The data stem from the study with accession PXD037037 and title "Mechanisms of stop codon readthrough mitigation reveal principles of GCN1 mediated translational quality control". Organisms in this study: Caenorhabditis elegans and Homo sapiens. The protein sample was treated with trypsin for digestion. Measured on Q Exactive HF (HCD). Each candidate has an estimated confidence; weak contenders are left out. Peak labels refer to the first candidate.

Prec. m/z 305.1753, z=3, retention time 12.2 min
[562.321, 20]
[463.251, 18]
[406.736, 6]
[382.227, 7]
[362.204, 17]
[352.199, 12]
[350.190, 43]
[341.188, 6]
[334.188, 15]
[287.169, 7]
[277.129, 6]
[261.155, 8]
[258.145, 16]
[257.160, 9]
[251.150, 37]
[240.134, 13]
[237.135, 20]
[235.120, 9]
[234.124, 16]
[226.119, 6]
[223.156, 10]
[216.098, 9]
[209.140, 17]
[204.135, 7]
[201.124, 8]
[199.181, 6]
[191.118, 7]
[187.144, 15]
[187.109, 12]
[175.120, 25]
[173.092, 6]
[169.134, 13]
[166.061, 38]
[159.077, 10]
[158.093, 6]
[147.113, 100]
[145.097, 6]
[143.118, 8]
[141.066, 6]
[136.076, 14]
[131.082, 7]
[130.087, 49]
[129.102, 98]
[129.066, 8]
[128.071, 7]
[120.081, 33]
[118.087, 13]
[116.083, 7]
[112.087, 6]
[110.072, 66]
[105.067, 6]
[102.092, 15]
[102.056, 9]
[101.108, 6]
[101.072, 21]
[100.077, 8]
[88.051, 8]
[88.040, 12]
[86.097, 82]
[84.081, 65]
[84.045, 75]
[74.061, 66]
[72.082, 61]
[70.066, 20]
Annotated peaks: 72.082 immonium V | 74.061 y1 2+ | 84.045 immonium Q-NH3 | 84.081 immonium K-NH3 | 86.097 immonium L/I | 101.072 immonium Q | 101.108 immonium K | 110.072 immonium H | 129.102 y1-H2O | 130.087 y1-NH3 | 147.113 y1 | 173.092 y3-NH3 2+ | 187.144 a2 | 201.124 int VT | 209.140 int HV-CO | 216.098 int SQ | 223.156 int IH-CO | 237.135 int HV | 251.150 int IH | 257.160 y2-H2O | 258.145 y2-NH3 | 334.188 b3-H2O | 341.188 y6-H2O 2+ | 350.190 y6 2+ | 352.199 b3 | 362.204 y3 | 406.736 y7 2+ | 463.251 y4 | 562.321 y5
Assignment: TIHVTSQK, high
Modifications: none
Molecular formula: C39H68N12O13
Theoretical neutral mass: 912.5029 Da
Cleavages seen: 6 of 7
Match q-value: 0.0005
Protein's organism: Caenorhabditis elegans